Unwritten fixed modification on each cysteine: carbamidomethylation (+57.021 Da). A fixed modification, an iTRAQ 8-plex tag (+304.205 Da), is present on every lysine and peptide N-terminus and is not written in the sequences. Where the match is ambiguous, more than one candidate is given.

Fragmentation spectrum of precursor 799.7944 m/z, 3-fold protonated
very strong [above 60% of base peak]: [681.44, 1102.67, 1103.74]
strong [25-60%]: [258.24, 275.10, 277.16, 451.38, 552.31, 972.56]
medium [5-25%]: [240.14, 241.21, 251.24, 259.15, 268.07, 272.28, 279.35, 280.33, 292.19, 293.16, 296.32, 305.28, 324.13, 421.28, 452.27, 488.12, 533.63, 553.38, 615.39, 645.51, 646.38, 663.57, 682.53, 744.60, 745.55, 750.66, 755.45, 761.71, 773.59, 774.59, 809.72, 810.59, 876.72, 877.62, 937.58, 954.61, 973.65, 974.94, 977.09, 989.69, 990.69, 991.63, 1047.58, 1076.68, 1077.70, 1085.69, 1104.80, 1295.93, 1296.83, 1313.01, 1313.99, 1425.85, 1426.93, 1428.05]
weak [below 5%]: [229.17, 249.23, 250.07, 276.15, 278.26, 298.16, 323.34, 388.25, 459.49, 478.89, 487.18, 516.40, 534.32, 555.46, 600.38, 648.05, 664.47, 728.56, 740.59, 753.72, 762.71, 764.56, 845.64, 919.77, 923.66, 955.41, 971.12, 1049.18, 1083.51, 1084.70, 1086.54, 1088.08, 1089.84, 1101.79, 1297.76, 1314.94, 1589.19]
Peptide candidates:
1) DLLDDILPLLYQETK [confident, 99%]
Cleavages seen: 8 of 14; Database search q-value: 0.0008; Protein match: Cullin-associated NEDD8-dissociated protein 2 (Cand2, Q9R0L4); Measured neutral mass: 2396.361 Da; Stretches of unproven order: D1-L3, D4-L7, P8-L9
Matched peaks:
y1 451.38
y1 isotope 452.27
y2 552.31
y2 isotope 553.38
y3-H2O 663.57
y3 681.44
y3 isotope 682.53
y4 809.72
y4 isotope 810.59
y12(2+) 876.72
b13(2+) 923.66
y5-H2O 954.61
y5 972.56
y5 isotope 973.65
b6 or y14(2+) 989.69
b7-H2O 1084.70
y6 1085.69
y6 isotope 1086.54
b7 1102.67
b7 isotope 1103.74
y8 1295.93
y8 isotope 1296.83
b9 1313.01
b9 isotope 1313.99
b10 1425.85
b10 isotope 1426.93

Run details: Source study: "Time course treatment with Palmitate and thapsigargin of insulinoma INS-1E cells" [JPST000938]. The analysed material came from Rattus rattus. Experimental condition: material: INS-1E insulinoma cells; strain: INS-1E. Enzymatic digestion was performed using trypsin. Instrument = LTQ Orbitrap Velos; fragmentation = CID. MS2 resolution: low (0.5 m/z tolerance).